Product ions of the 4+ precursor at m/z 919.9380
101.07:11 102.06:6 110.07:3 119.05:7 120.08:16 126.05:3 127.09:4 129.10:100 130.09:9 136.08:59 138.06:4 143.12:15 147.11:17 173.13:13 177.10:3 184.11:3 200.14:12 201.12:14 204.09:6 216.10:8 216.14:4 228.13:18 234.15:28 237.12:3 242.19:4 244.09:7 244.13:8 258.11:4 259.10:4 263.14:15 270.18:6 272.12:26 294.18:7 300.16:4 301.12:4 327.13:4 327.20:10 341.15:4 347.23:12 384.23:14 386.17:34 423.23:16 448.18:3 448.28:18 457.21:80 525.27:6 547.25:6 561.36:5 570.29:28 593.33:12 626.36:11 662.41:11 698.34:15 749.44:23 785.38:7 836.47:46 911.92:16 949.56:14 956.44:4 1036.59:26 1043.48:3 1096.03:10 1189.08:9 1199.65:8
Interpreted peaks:
y(1) +K: 147.11
y(2) +S: 234.15
y(3) +L: 347.23
y(4) +T: 448.28
y(5) +L: 561.36
y(6) +T: 662.41
y(7) +S: 749.44
y(8) +S: 836.47
y(9) +L: 949.56
y(10) +S: 1036.59
y(11) +Y: 1199.65
y(20) 2+: 1096.03
y(22) 2+ +SV: 1189.08
b(2) +(+57.02)-VD: 272.12
b(3) +N: 386.17
b(4) +A: 457.21
b(5) +L: 570.29
b(6) +Q: 698.34
b(7) +S: 785.38
b(9) +GN: 956.44
b(10) +S: 1043.48
y(1)-NH3: 130.09
y(2)-H2O: 216.14
a(1): 129.10
a(2): 244.13
internal VT-CO: 173.13
internal VT: 201.12
internal QS: 216.10
internal QD: 244.09
internal QE: 258.11
internal SGN: 259.10
internal DNA: 301.12
imm(Q): 101.07
imm(E): 102.06
imm(Y): 136.08
Top hit: (+57.02)-VDNALQSGNSQESVTEQDSKDSTYSLSSTLTLSK (confidence 0.75); alternatively none of these (confidence 0.25)
Measured neutral mass: 3675.723 Da

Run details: Sample origin: Homo sapiens. Experimental condition: material: skin stratum corneum (tape strip); clinical group: actinic keratosis lesion. enzyme=trypsin. Acquisition details: instrument Q Exactive, fragmentation HCD.